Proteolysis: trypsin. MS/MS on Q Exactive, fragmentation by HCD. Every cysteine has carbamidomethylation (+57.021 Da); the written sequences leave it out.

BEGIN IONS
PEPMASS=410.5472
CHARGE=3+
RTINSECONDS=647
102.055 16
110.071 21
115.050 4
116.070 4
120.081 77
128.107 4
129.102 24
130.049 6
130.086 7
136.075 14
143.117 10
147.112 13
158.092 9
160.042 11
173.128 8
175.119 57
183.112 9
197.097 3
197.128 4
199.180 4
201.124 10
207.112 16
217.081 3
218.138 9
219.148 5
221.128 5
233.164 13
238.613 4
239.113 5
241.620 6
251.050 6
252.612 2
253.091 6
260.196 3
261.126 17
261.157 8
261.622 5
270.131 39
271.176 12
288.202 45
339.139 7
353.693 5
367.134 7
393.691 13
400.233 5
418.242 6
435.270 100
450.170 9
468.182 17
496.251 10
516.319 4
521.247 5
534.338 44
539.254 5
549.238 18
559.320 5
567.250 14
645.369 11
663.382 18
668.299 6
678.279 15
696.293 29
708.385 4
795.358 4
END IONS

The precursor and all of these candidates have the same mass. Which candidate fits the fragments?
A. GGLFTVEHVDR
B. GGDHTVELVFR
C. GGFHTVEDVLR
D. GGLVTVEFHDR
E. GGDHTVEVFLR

The peptide is GGDHTVEVFLR (E). b and y ion matches: 2 for A, 8 for B, 3 for C, 2 for D and 12 for E.

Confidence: high
Peak labels: 175.119 = y1 | 288.202 = y2 | 435.270 = y3 | 218.138 = y3++ | 534.338 = y4 | 663.382 = y5 | 115.050 = b2 | 367.134 = b4 | 468.182 = b5 | 567.250 = b6 | 696.293 = b7 | 795.358 = b8 | 158.092 = y1-NH3 | 271.176 = y2-NH3 | 418.242 = y3-NH3 | 645.369 = y5-H2O | 450.170 = b5-H2O | 549.238 = b6-H2O | 678.279 = b7-H2O | 339.139 = a4 | 539.254 = a6 | 668.299 = a7 | 173.128 = int TV-CO | 183.112 = int TV-H2O | 201.124 = int TV | 233.164 = int FL-CO | 239.113 = int HT | 253.091 = int DH | 261.157 = int FL | 102.055 = immonium E | 110.071 = immonium H | 120.081 = immonium F